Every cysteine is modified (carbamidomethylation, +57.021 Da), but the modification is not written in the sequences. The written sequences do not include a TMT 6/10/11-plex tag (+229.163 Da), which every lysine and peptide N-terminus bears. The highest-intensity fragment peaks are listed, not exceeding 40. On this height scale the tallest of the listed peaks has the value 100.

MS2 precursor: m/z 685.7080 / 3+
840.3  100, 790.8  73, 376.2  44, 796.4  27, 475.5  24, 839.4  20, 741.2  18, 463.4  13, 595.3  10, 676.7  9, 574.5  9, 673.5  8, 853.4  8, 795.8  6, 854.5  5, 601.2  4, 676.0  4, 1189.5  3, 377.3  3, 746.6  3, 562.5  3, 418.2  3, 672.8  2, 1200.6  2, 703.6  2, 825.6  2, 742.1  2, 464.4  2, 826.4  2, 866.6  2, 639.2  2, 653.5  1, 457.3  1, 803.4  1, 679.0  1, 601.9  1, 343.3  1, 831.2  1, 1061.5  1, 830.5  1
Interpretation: VTVQGSEMGAYEVVK
Conf.: very likely
Elemental formula: C85[13C]8H153N19[15N]2O28S
Monoisotopic mass: 2054.1124 Da
Precursor error: -5.0 ppm
Bond coverage: 5 of 14
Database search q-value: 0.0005
Species: Sparus aurata
Stretches of unproven order: V1-A10
What each peak is:
840.3  b14(2+)
790.8  b13(2+)
376.2  y1
475.5  y2
741.2  b12(2+)
595.3  b10(2+)
676.7  b11(2+)
574.5  y3
1189.5  b10
377.3  y1+i
703.6  y4

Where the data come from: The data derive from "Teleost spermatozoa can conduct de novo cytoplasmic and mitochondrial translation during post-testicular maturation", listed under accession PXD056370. Sample species: Sparus aurata. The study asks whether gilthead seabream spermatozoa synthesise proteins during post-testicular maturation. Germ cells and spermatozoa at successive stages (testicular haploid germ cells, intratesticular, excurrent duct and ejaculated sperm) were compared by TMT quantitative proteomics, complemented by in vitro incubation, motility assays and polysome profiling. Proteins were digested with trypsin. Fragmentation mode: CID. Expect fragment mass errors of up to 0.5 m/z.